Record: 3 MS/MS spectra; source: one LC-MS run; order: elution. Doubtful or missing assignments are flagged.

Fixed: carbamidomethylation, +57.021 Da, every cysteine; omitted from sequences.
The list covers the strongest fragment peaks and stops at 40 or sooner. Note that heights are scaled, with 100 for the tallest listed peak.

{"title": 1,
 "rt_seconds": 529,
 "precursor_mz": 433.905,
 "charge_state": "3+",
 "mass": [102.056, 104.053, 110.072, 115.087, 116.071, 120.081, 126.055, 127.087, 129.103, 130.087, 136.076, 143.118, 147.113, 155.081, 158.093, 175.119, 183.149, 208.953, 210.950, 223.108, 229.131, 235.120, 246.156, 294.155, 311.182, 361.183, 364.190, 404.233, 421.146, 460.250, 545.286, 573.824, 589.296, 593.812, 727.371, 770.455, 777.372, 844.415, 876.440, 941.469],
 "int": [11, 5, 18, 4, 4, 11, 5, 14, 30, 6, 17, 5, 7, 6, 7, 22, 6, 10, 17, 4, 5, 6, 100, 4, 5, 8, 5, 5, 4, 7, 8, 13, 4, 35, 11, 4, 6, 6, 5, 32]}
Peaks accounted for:
246.156: y2
593.812: y11^2
175.119: y1
127.087: int. PG-28
102.056: immonium E
361.183: y3
545.286: y10^2
460.250: y4
158.093: y1-17
155.081: int. PG
183.149: a2
777.372: y7
229.131: y2-17
876.440: y8
311.182: int. PGR
589.296: y5
Proposed peptides:
#1 IPGRVSTEVDAR 99%
Elemental formula: C54H94N18O19 | Backbone bonds with an ion: 9 of 11 | Protein: Transaldolase (TALDO1, P37837) | Precursor neutral mass: 1298.693 Da

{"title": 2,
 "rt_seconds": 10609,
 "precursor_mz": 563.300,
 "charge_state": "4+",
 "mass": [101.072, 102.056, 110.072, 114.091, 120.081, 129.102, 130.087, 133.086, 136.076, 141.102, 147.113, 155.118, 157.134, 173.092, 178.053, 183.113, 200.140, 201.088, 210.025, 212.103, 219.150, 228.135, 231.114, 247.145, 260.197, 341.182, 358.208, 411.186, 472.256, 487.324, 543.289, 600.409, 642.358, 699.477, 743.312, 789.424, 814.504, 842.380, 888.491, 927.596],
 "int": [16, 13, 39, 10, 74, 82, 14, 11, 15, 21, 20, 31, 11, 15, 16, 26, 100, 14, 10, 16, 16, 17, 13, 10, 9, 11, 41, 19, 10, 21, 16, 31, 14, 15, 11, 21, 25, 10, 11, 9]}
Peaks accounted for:
200.140: a2
129.102: y1-18
120.081: immonium F
358.208: y3
110.072: immonium H
789.424: y7
147.113: y1
228.135: b2
101.072: immonium Q
543.289: y5
212.103: int. NP
219.150: int. VF-28
173.092: int. EA-28
201.088: int. EA
130.087: y1-17
642.358: y6
102.056: immonium E
341.182: y3-17
888.491: y8
247.145: int. VF
472.256: y4
Proposed peptides:
#1 NIQFEAFHVFKVFVANPNK as its M+1 isotope 50%
#2 NIQ(+0.98)FEAFHVFKVFVANPNK 35%
#3 another sequence or form 15%
Protein: Calcium-binding protein 39 (CAB39, Q9Y376) | Precursor neutral mass: 2249.171 Da (M+1 peak)

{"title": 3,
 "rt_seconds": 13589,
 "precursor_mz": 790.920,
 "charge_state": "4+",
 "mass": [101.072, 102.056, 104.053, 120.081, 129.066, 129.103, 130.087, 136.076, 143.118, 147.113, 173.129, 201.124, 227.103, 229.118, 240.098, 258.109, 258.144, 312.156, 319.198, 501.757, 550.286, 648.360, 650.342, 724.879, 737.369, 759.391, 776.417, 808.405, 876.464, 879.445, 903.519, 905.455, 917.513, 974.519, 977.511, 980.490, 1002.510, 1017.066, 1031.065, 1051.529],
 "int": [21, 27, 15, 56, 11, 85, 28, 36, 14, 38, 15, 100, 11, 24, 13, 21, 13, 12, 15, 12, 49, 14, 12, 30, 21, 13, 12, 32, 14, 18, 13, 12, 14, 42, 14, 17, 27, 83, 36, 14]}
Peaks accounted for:
201.124: a2
129.103: y1-18
120.081: immonium F
550.286: y10^2
974.519: b16^2
147.113: y1
1031.065: b17^2
136.076: immonium Y
130.087: y1-17
1002.510: y9
102.056: immonium E
229.118: b2
258.109: int. EQ
101.072: immonium Q
319.198: y3
648.360: y6
240.098: int. EQ-18
759.391: y7-17
501.757: y9^2
905.455: y8
776.417: y7
312.156: b3-18
227.103: int. PE
Proposed peptides:
#1 DITYFIQQLLRDREVGIPPEQSLETAK as its M+1 isotope 90%
Elemental formula: C141H227N37O45 | Backbone bonds with an ion: 9 of 26 | Protein: Actin-related protein 3 (ACTR3, P61158) | Precursor neutral mass: 3159.651 Da (M+1 peak)

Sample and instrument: Sampled organism(s): Homo sapiens. Experimental condition: material: peripheral blood mononuclear cells; treatment: untreated control; extract: cytoplasmic proteins; method: LC-MS/MS, Q Exactive. Cleaved with trypsin. Fragmentation | HCD.